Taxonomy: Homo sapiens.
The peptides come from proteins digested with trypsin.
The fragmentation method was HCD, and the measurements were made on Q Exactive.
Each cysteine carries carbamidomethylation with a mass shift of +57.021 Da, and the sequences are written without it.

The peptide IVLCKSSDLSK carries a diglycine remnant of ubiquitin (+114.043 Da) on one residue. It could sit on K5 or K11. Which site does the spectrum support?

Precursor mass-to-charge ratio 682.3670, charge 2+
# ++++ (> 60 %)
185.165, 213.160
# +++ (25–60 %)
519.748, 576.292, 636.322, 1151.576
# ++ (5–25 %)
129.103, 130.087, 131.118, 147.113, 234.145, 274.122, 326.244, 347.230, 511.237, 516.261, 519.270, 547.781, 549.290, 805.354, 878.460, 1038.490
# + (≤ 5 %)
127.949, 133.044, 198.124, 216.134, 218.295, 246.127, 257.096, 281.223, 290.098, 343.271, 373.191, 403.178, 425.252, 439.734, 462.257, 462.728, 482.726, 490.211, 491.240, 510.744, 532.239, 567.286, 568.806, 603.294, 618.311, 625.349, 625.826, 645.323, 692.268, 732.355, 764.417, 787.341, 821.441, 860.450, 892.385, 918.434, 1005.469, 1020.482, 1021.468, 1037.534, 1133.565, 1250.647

Modification at K5 explains y1 at 147.113, y2 at 234.145 and y6 at 636.322; modification at K11 does not. The modified residue is K5: IVLCK[GG]SSDLSK.

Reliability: 99%
Assignments: 129.103 = y1-18; 130.087 = y1-17; 133.044 = imm. C(cam); 147.113 = y1; 185.165 = a2; 213.160 = b2; 216.134 = y2-18; 234.145 = y2; 246.127 = internal LC-28; 274.122 = internal LC; 290.098 = internal SSD; 326.244 = b3; 347.230 = y3; 373.191 = internal VLC; 403.178 = internal CK[GG]; 439.734 = y7^2; 462.257 = y4; 490.211 = internal CK[GG]S; 510.744 = y8-18^2; 511.237 = y8-17^2; 516.261 = internal LCK[GG]; 519.748 = y8^2; 532.239 = internal K[GG]SSD; 549.290 = y5; 567.286 = y9-18^2; 576.292 = y9^2; 603.294 = internal LCK[GG]S; 618.311 = y6-18; 625.826 = y10^2; 636.322 = y6; 860.450 = y7-18; 878.460 = y7; 1020.482 = y8-18; 1021.468 = y8-17; 1038.490 = y8; 1133.565 = y9-18; 1151.576 = y9; 1250.647 = y10